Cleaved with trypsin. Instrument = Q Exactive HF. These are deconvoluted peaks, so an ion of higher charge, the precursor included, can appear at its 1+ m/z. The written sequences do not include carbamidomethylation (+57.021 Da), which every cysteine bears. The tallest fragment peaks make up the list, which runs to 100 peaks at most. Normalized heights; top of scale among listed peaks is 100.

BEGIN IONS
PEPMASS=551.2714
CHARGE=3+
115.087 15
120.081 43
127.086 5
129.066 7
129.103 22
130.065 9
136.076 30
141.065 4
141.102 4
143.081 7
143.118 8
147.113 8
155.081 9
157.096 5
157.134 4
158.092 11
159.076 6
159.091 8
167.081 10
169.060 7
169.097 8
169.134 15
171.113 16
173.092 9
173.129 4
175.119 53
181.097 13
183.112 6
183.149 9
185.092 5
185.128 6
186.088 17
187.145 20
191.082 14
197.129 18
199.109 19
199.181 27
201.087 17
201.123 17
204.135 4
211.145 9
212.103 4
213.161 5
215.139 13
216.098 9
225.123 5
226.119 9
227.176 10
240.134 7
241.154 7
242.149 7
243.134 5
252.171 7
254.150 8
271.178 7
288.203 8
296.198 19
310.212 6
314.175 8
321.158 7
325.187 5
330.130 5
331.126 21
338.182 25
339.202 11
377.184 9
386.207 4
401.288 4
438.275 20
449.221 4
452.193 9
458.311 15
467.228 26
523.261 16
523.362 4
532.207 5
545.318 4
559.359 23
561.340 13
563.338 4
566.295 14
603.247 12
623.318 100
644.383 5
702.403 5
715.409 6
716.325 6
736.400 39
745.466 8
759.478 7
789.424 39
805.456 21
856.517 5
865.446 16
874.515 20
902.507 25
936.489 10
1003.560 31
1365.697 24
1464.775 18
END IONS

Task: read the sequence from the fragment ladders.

The neutral mass of the precursor (m/z 551.2714, 3+) is 1650.792 Da.

Starting from water plus a proton (19.018), the y series reads from the C-terminus:
y1 175.119: +156.101 = R
y2 338.182: +163.063 = Y
y3 467.228: +129.046 = E
y4 566.295: +99.067 = V
y5 623.318: +57.023 = G
y6 736.400: +113.082 = L/I
y7 865.446: +129.046 = E
y8 936.489: +71.043 = A
MH+ - last y ion: 715.31 = residues not identified by this step

The b series is read from the N-terminus and starts from a proton (1.007):
b2 143.081: +142.074 = possibly A + A
b? 532.207: +389.126 = residues not identified by this step
b? 603.247: +71.040 = A
b? 716.325: +113.078 = L/I

These steps get as far as [142.074][389.126]ALAELGVEYR, leaving the gaps open. L = Leu or Ile.

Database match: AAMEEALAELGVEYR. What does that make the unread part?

The gap of 142.074 is AA, calculated 142.074.
The gap of 389.126 is MEE, calculated 389.126.
Its calculated mass is 1650.792 Da, and the precursor gives 1650.792.

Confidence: very high, 99%
Fragment annotation:
115.087: a2
136.076: Y immonium
143.081: b2
158.092: y1-NH3
175.119: y1
314.175: internal-EAL
321.158: y2-NH3
330.130: internal-EEA
338.182: y2
449.221: y3-H2O
467.228: y3
532.207: b5
566.295: y4
603.247: b6
623.318: y5
716.325: b7
736.400: y6
865.446: y7
936.489: y8